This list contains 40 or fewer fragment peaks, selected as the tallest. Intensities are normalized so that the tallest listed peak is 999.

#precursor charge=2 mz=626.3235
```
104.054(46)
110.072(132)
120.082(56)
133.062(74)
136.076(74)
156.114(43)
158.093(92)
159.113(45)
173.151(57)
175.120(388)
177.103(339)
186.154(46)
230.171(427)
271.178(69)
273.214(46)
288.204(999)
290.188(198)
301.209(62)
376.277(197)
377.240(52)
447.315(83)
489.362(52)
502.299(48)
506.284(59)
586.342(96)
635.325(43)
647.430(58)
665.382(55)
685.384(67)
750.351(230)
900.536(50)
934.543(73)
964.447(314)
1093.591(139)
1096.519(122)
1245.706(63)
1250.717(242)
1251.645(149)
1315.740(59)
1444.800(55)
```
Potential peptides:
- (+229.16)-FEEDVDIR 0.99
Mods: a TMT 6/10/11-plex tag on the N-terminus; Chemical formula: C52[13C]4H87N12[15N]O19; Calculated mass: 1250.6346 Da; Explained intensity: 53%; Bond coverage: 6 of 7; Protein: Transcription termination/antitermination protein NusA (nusA, Q0K9B8); Species: Cupriavidus necator; Observed mass: 1250.632 Da; Order not shown by the fragments: V5-D6
Peak assignments: {"y1": 175.120, "y2": 288.204, "y4": 502.299, "b1": 377.240, "b2": 506.284, "b3": 635.325, "b4": 750.351, "b6": 964.447, "y1-NH3": 158.093, "y2-NH3": 271.178, "precursor": 1251.645, "imm. F": 120.082, "whole tag": 230.171}

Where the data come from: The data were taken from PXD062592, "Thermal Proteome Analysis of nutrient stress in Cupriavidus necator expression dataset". Material from Cupriavidus necator H16 was analysed. Recorded for this sample: strain: H16; material: cells. Protein cleavage by trypsin. Acquisition was done on Q Exactive. Fragment peaks have been charge-reduced to 1+ wherever their charge could be determined.